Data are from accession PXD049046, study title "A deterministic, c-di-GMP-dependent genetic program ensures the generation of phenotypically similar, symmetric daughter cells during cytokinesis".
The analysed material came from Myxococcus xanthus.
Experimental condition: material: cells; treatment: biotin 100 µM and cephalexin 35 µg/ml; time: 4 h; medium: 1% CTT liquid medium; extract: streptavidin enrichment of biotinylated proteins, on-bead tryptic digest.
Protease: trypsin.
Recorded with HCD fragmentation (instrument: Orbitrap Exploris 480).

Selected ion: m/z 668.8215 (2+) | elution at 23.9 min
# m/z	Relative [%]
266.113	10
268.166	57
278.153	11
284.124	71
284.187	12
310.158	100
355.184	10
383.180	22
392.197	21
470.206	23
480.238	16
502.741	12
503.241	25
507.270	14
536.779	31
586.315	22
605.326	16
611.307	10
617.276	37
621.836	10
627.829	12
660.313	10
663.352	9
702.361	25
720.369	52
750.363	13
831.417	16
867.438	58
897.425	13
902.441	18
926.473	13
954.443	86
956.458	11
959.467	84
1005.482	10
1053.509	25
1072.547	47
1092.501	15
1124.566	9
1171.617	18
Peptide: DK(bio)FGGTINMK [90%]
Mods: biotinylation on K2; Elemental formula: C58H93N15O17S2; Backbone bonds with an ion: 6 of 9; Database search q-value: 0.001; Order not fixed by the main ion series: G5-I7, M9-K10
Identified fragments: 278.153 -> y2, 392.197 -> y3, 470.206 -> b2, 611.307 -> y9++, 617.276 -> b3, 660.313 -> precursor-NH3++, 663.352 -> y6, 702.361 -> y7-H2O, 720.369 -> y7, 867.438 -> y8